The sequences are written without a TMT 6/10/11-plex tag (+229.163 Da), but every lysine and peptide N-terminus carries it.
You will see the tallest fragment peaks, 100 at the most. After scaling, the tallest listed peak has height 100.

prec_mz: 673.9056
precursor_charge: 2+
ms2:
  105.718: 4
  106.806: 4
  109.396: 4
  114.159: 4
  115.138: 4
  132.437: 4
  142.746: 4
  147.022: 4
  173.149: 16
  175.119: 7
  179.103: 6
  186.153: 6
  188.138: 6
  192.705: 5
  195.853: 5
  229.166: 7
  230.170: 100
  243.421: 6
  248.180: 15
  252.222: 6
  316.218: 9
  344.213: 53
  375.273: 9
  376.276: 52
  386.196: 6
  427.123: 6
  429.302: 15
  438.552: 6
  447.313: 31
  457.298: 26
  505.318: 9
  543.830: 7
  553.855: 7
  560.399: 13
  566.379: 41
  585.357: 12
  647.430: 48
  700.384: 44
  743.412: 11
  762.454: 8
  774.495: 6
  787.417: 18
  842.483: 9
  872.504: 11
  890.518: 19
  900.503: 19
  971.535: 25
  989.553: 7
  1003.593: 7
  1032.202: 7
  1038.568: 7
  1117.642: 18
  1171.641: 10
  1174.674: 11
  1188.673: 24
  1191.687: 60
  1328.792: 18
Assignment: NIQDSIAK (high, 99%)
Calculated mass: 1345.7971 Da
Intensity explained: 56%
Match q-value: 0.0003
Protein match: Nesprin-2 (SYNE2, A0A8C0PFU1)
Location: 1269-1276
Neutral mass: 1345.797 Da
Peaks accounted for:
m/z 376.276: y_1
m/z 447.313: y_2
m/z 560.399: y_3
m/z 647.430: y_4
m/z 762.454: y_5
m/z 890.518: y_6
m/z 1003.593: y_7
m/z 344.213: b_1
m/z 457.298: b_2
m/z 585.357: b_3
m/z 700.384: b_4
m/z 787.417: b_5
m/z 900.503: b_6
m/z 971.535: b_7
m/z 872.504: y_6-H2O
m/z 316.218: a_1
m/z 429.302: a_2
m/z 230.170: cleaved tag

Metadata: Derived from Canis lupus familiaris. The sample: strain: MDCK-II. For digestion, trypsin was used. Data acquired on Orbitrap Fusion Lumos.